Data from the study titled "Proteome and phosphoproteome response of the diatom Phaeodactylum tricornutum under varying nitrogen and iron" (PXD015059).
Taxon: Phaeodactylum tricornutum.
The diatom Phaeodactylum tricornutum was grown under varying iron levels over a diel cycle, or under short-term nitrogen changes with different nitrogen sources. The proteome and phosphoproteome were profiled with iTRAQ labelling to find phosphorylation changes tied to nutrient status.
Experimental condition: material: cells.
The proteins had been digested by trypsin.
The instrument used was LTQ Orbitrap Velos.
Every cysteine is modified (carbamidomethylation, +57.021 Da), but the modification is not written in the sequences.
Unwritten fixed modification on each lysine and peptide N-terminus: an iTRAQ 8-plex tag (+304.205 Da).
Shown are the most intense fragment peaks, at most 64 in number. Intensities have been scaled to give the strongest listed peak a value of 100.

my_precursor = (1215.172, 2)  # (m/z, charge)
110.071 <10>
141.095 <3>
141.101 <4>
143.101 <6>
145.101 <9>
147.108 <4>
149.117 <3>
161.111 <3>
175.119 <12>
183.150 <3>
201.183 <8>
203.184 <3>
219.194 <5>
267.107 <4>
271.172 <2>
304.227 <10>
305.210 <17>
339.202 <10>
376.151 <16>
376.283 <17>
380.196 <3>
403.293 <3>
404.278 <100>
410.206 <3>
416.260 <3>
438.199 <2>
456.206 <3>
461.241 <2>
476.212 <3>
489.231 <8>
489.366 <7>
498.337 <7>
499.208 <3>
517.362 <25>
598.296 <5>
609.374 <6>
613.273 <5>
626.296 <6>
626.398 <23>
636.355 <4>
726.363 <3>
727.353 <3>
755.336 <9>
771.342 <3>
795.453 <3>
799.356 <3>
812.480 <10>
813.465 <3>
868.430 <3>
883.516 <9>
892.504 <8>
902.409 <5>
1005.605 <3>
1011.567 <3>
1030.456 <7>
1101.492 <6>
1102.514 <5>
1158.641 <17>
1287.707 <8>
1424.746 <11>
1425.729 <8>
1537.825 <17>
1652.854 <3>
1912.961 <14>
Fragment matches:
175.119,y1
416.260,y3
626.398,y5
812.480,y6
883.516,y7
1011.567,y8
1158.641,y9
1287.707,y10
1424.746,y11
1537.825,y12
1652.854,y13
1912.961,y15
404.278,b1
517.362,b2
892.504,b5
1005.605,b6
636.355,b8^2+
271.172,y2-17
609.374,y5-17
795.453,y6-17
376.283,a1
489.366,a2
267.107,internal HE
339.202,internal PIQ
376.151,internal PYD
476.212,internal EFQA
489.231,internal LPYD
626.296,internal PYDIH
755.336,internal PYDIHE
110.071,Imm-H
305.210,intact tag
Call: VLPYDIHEFQAWPIQLR
Assignment confidence: secure, 99%
Lower-ranked matches: n/a
Formula: C109[13C]7H173N28[15N]O28; Cleavages seen: 13 of 16; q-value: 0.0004; Protein match: Heat shock protein Hsp70 (HSP70F, B7GE61); Protein's organism: Phaeodactylum tricornutum; Order not shown by the fragments: P3-Y4, P13-I14, Q15-L16